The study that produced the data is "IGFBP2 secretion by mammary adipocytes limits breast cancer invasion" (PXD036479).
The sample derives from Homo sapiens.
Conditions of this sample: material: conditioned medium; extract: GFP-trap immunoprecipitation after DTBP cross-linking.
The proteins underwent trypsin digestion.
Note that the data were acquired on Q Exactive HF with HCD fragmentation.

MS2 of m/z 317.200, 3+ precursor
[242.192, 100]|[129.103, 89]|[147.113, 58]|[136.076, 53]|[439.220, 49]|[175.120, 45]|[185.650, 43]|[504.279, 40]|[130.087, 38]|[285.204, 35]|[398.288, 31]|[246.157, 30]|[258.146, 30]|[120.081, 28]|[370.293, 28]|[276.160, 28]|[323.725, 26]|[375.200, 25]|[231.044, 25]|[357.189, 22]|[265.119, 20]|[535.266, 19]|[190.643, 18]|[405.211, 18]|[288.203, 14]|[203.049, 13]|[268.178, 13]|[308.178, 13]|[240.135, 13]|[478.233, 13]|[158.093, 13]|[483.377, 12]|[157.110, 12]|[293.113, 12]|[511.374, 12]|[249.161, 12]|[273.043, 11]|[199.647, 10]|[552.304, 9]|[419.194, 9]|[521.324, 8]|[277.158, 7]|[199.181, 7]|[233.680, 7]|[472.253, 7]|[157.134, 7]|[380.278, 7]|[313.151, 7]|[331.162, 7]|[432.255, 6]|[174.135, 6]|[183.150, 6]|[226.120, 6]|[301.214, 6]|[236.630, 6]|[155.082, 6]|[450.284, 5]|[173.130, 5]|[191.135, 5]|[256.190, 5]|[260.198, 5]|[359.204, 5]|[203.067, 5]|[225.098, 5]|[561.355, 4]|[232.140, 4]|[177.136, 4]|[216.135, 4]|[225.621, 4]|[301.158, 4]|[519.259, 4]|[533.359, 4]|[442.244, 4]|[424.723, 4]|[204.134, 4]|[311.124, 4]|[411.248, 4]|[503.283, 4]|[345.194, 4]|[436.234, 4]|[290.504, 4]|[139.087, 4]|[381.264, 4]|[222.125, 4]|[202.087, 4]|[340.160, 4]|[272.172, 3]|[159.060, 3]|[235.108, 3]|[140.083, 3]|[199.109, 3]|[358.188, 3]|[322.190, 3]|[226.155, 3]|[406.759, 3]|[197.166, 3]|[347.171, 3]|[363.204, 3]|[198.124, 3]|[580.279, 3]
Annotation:
147.113 → y1 +K
276.160 → y2 +E
439.220 → y3 +Y
552.304 → y4 +I
285.204 → b2 +RK
398.288 → b3 +L
199.647 → b3²⁺
511.374 → b4 +I
256.190 → b4²⁺
129.103 → y1-H2O
130.087 → y1-NH3
258.146 → y2-H2O
268.178 → b2-NH3
380.278 → b3-H2O
381.264 → b3-NH3
190.643 → b3-H2O²⁺
191.135 → b3-NH3²⁺
370.293 → a3
483.377 → a4
136.076 → imm(Y)
Sequences that fit:
  RKLIYEK (99%)
Mods: none
Formula: C44H76N12O11
Calculated mass: 948.5757 Da
Share of listed intensity explained: 39%
Bonds covered: 5 of 6
Protein match: Large ribosomal subunit protein uL30 (RPL7, P18124)
Protein positions: 47-53
Protein's organism: Homo sapiens